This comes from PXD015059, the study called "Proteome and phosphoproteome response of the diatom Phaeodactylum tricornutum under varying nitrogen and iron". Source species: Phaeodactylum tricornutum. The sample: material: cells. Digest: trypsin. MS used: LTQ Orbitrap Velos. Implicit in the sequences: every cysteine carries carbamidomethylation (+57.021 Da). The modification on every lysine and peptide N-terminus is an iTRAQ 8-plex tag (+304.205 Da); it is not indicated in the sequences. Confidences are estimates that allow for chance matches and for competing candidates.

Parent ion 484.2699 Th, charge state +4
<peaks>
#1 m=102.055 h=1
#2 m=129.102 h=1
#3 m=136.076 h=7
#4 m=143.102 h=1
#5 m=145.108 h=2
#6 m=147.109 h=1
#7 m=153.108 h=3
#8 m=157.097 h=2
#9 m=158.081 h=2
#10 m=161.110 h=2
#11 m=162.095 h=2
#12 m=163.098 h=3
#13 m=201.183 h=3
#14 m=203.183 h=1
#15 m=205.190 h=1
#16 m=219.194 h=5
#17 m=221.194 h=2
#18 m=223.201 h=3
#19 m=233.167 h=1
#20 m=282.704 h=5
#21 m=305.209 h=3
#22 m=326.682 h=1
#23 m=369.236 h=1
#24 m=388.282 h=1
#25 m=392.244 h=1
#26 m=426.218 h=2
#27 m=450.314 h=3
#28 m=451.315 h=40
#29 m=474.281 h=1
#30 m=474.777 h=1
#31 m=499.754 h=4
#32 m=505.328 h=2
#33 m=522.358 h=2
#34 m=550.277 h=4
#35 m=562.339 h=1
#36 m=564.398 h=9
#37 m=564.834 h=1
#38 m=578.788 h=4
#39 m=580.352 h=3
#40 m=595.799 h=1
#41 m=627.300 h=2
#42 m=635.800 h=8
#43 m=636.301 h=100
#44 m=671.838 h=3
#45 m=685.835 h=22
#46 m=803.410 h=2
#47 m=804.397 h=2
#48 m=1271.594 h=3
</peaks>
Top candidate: TRCEFTGDVLK (0.99)
Mods: only the fixed ones; Elemental formula: C70[13C]14H140N22[15N]2O25S; Calculated monoisotopic mass: 1933.0553 Da; Share of listed intensity explained: 72%; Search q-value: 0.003; Protein match: Vacuolar proton pump subunit B (PHATRDRAFT_24978, B7FQQ8); Residues: 96-106; Taxon: Phaeodactylum tricornutum; Order not shown by the fragments: T1-E4
Annotated peaks: {"y(1)+": 451.315, "y(2)+": 564.398, "y(2)++": 282.704, "b(4)++": 426.218, "b(5)++": 499.754, "b(6)++": 550.277, "b(7)++": 578.788, "b(8)+": 1271.594, "b(8)++": 636.301, "b(9)++": 685.835, "b(8)-H2O++": 627.300, "E immonium": 102.055, "cleaved tag": 305.209}